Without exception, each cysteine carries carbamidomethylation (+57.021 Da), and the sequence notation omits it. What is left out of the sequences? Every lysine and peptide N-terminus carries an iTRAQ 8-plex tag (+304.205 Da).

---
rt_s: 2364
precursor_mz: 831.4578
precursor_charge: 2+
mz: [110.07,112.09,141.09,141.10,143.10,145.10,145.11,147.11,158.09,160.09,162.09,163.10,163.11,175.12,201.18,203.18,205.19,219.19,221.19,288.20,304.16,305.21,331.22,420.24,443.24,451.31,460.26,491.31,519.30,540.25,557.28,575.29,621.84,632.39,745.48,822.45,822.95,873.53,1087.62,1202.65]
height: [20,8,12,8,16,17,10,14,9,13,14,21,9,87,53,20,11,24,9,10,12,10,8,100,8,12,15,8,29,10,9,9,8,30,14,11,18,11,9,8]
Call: DVLLQVDDERR (prob. 99%)
PTMs: only the fixed ones
Molecular formula: C63[13C]7H120N21[15N]O24
Calculated monoisotopic mass: 1660.9051 Da
Share of listed intensity explained: 55%
Backbone bonds with an ion: 9 of 10
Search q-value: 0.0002
Protein: Myosin-9 (MYH9, P35579)
Location: 1846-1856
Measured neutral mass: 1660.901 Da
Order not fixed by the main ion series: V6-D7
Assigned peaks: 112.09: imm R-NH3; 158.09: y1-NH3; 175.12: y1; 331.22: y2; 420.24: b1; 443.24: y3-NH3; 460.26: y3; 491.31: a2; 519.30: b2; 557.28: y4-H2O; 575.29: y4; 621.84: y10²⁺; 632.39: b3; 745.48: b4; 822.45: prec-H2O²⁺; 822.95: prec-NH3²⁺; 873.53: b5; 1087.62: b7; 1202.65: b8

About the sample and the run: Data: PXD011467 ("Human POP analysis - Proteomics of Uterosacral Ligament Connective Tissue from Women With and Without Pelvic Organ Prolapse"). The sample comes from Homo sapiens. Experimental condition: material: uterosacral ligament connective tissue. Peptides were produced with trypsin as the protease. The peptides were measured on Q Exactive.